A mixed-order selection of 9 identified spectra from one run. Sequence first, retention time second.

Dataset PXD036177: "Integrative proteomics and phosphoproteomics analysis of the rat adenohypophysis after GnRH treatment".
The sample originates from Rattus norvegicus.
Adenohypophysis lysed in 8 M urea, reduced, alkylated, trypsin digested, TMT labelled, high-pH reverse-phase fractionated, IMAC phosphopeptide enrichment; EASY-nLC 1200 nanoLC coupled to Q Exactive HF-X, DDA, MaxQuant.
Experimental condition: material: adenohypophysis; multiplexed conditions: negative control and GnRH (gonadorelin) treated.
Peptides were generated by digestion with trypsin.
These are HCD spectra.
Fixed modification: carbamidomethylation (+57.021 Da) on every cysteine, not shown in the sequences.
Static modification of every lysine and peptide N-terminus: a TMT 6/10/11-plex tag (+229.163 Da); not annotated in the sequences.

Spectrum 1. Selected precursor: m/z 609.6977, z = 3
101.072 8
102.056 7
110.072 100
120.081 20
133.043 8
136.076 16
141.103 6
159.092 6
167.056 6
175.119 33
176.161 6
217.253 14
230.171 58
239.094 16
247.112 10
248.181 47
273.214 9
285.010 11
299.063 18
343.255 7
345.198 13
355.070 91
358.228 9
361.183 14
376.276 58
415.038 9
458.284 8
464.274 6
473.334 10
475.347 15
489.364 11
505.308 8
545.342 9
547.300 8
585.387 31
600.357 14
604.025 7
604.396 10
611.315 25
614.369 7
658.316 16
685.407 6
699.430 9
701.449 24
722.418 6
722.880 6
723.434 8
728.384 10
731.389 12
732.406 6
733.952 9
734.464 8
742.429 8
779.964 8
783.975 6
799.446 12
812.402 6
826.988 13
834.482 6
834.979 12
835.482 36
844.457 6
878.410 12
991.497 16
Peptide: DIAAVIKPAEGER [high, 99%]
Annotation: 102.06: imm E | 175.12: y1 | 230.17: intact tag | 345.20: b1 | 361.18: y3 | 458.28: b2 | 585.39: b7++ | 600.36: b4 | 604.03: precursor-NH3+++ | 614.37: y9++ | 658.32: y6 | 685.41: y11++ | 699.43: b5 | 733.95: b10++ | 826.99: b12++
Recorded at 37.5 min

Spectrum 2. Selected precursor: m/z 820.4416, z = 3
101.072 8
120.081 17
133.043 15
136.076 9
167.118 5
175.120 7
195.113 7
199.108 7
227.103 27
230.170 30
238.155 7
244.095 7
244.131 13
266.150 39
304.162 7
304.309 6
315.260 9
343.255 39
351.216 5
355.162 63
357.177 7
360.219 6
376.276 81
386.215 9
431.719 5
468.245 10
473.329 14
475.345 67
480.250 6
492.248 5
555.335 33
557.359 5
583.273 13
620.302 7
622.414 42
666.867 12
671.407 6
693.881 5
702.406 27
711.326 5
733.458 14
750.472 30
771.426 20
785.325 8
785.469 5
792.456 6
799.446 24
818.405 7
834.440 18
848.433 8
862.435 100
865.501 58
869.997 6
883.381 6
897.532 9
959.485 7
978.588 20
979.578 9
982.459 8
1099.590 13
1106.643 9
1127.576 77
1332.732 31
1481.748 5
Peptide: IPDFCPPAPEQIDQFVK [high, 99%]
Annotation: 101.07: imm Q | 120.08: imm F | 133.04: imm C(cam) | 167.12: int. PP-CO | 195.11: int. PP | 199.11: int. PE-CO | 227.10: int. PE | 230.17: intact tag | 244.10: int. DQ | 266.15: int. PPA | 315.26: a1 | 343.26: b1 | 355.16: int. PEQ | 357.18: int. QID | 376.28: y1 | 468.25: int. PEQI | 475.35: y2 | 492.25: int. PPAPE | 555.34: b3 | 583.27: int. PEQID | 620.30: int. PPAPEQ | 622.41: y3 | 666.87: y9++ | 693.88: y10-NH3++ | 702.41: b4 | 750.47: y4 | 799.45: y12++ | 834.44: a5 | 862.44: b5 | 865.50: y5 | 959.49: b6 | 978.59: y6 | 1099.59: a8 | 1106.64: y7 | 1127.58: b8 | 1332.73: y9
Recorded at 50.4 min

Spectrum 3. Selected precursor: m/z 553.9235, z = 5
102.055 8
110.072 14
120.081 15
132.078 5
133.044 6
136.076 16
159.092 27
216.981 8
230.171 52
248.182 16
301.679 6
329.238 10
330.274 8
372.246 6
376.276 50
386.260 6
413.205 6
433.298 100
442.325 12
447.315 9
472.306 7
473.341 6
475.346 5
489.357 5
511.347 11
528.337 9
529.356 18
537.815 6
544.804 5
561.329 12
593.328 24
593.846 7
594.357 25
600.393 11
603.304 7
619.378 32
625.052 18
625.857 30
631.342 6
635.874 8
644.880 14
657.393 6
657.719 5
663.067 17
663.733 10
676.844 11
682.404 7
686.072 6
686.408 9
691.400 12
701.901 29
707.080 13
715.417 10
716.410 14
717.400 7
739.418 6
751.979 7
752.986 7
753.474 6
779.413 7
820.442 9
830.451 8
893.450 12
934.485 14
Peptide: VLSADDKTNIKNCWGK [high, 99%]
Annotation: 133.04: imm C(cam) | 159.09: imm W | 230.17: intact tag | 301.68: y3-NH3++ | 329.24: b1 | 376.28: y1 | 433.30: y2 | 442.33: b2 | 472.31: int. KN | 511.35: b3-H2O | 529.36: b3 | 594.36: b7++ | 600.39: b4 | 619.38: y3 | 625.05: b11+++ | 625.86: y6++ | 635.87: b8-H2O++ | 644.88: b8++ | 663.07: b12+++ | 682.40: y7++ | 701.90: b9++ | 715.42: b5 | 716.41: b13+++ | 739.42: y8++ | 779.41: y4 | 830.45: b6 | 893.45: y5
Recorded at 39.0 min

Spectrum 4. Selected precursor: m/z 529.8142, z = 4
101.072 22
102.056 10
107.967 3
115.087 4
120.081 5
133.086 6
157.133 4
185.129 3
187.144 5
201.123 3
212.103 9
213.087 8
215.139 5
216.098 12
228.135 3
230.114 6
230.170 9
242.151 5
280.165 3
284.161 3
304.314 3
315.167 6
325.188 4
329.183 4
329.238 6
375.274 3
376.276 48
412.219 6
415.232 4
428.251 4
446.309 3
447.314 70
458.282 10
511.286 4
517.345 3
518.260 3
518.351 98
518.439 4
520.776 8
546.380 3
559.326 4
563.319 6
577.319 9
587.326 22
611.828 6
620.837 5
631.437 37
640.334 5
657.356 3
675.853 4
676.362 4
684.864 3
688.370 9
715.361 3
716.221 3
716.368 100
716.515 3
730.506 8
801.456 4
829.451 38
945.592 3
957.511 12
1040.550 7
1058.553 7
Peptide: VEEEIQTLSQVLAAK [high, 99%]
Annotation: 101.07: imm Q | 102.06: imm E | 157.13: int. LA-CO | 185.13: int. LA | 187.14: int. TL-CO | 201.12: int. LS | 212.10: int. QT-H2O | 215.14: int. TL | 216.10: int. SQ | 228.14: int. QV | 230.11: int. QT | 230.17: intact tag | 242.15: int. IQ | 315.17: int. SQV | 329.18: int. LSQ | 329.24: b1 | 376.28: y1 | 428.25: int. LSQV | 447.31: y2 | 458.28: b2 | 518.35: y3 | 559.33: a3 | 587.33: b3 | 631.44: y4 | 688.37: a4 | 716.37: b4 | 730.51: y5 | 801.46: a5 | 829.45: b5 | 945.59: y7 | 957.51: b6 | 1040.55: b7-H2O | 1058.55: b7
Recorded at 54.9 min

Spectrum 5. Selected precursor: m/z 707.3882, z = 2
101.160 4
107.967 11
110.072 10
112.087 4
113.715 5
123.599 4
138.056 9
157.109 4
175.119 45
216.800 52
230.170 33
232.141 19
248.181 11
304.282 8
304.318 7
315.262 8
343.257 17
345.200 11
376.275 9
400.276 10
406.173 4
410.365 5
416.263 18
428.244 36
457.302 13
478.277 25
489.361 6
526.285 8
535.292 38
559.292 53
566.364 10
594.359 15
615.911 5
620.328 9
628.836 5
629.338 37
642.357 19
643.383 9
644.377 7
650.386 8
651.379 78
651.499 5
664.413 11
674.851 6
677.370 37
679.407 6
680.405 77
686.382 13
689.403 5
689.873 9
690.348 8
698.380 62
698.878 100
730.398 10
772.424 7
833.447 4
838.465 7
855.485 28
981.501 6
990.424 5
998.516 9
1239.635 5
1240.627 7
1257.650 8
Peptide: DVDGRPEIQR [fairly high, 85%]
Annotation: 112.09: imm R-NH3 | 157.11: y1-H2O | 175.12: y1 | 230.17: intact tag | 345.20: b1 | 416.26: y3 | 428.24: y7++ | 526.29: y9-H2O++ | 535.29: y9++ | 559.29: b3 | 620.33: b9++ | 642.36: y5 | 698.38: precursor-H2O++ | 698.88: precursor-NH3++ | 772.42: b5 | 838.47: y7-NH3 | 855.49: y7 | 981.50: b7-NH3 | 998.52: b7 | 1239.64: b9
Recorded at 15.2 min

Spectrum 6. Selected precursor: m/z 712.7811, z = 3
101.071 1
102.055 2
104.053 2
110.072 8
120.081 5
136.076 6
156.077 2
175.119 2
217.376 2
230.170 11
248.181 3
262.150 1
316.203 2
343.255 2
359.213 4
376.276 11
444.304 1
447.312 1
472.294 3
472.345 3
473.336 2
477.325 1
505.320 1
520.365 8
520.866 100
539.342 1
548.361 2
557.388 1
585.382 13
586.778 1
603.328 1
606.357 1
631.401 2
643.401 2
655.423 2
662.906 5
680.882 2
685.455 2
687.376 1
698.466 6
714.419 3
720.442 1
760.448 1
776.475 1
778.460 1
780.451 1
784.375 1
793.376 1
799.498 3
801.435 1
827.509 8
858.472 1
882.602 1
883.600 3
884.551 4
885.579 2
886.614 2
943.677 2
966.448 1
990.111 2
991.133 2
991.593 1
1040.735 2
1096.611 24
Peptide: ELILEGPDPPLKK [high, 99%]
Annotation: 102.06: imm E | 230.17: intact tag | 359.21: b1 | 376.28: y1 | 444.30: a2 | 472.29: b2 | 472.35: y4++ | 520.87: y5++ | 557.39: a3 | 585.38: b3 | 655.42: y8++ | 698.47: b4 | 776.48: y10++ | 827.51: b5 | 943.68: y4 | 1040.74: y5 | 1096.61: b8
Recorded at 45.0 min

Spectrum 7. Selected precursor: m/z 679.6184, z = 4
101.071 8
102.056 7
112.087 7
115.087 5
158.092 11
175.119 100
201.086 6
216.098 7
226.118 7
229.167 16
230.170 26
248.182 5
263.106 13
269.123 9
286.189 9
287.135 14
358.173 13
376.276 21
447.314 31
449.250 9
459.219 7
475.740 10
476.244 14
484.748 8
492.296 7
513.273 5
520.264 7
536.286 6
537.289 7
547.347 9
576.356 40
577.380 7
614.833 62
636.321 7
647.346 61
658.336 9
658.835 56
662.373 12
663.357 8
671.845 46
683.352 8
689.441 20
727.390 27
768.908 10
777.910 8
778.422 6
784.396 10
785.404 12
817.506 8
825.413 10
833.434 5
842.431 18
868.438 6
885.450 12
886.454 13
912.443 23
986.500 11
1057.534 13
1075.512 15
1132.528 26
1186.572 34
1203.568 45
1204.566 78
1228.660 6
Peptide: KGPENEDPQTESQQLEAK [high, 99%]
Annotation: 101.07: imm Q | 102.06: imm E | 230.17: intact tag | 376.28: y1 | 447.31: y2 | 576.36: y3 | 614.83: b7++ | 663.36: b8++ | 689.44: y4 | 727.39: b9++ | 768.91: b10-H2O++ | 777.91: b10++ | 817.51: y5 | 833.43: b11-H2O++ | 842.43: b11++ | 1228.66: b7
Recorded at 25.2 min

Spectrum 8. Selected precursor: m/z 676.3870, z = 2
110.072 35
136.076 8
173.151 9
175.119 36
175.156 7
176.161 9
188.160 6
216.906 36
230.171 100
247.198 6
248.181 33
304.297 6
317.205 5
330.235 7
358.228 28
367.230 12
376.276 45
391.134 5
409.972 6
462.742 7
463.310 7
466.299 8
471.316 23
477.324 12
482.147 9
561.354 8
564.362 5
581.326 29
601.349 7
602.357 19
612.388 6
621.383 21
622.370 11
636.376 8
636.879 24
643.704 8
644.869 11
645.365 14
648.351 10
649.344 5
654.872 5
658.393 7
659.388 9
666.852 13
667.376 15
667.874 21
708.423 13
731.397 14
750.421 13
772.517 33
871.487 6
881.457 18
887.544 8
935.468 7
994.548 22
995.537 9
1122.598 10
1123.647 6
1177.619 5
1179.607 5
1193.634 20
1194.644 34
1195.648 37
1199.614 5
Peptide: QLMEGSTK [high, 99%]
Annotation: 230.17: intact tag | 330.24: a1 | 358.23: b1 | 376.28: y1 | 471.32: b2 | 477.32: y2 | 564.36: y3 | 602.36: b3 | 621.38: y4 | 667.38: precursor-H2O++ | 667.87: precursor-NH3++ | 731.40: b4 | 750.42: y5 | 881.46: y6 | 994.55: y7
Recorded at 24.4 min

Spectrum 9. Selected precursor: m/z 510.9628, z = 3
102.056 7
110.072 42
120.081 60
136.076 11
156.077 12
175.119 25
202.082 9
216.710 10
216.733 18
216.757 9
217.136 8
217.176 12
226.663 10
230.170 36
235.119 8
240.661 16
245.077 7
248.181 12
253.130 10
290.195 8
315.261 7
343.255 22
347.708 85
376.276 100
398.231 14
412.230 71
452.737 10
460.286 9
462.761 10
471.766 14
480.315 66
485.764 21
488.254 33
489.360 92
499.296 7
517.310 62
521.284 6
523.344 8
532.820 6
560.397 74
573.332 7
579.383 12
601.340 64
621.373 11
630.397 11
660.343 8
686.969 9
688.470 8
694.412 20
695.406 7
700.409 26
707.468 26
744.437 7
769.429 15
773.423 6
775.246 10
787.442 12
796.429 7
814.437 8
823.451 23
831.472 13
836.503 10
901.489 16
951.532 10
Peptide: EELVSNLGTIAR [high, 99%]
Annotation: 102.06: imm E | 175.12: y1 | 230.17: intact tag | 460.29: y4 | 488.25: b2 | 499.30: y5-H2O | 517.31: y5 | 601.34: b3 | 630.40: y6 | 700.41: b4 | 744.44: y7 | 769.43: b5-H2O | 787.44: b5 | 814.44: y8-NH3 | 831.47: y8 | 901.49: b6
Probably mixed in: IHVDEFALK (3+), giving 376.28: y1 | 480.32: b2 | 489.36: y2 | 560.40: y3 | 579.38: b3 | 694.41: b4 | 707.47: y4 | 823.45: b5 | 951.53: y6
Recorded at 42.4 min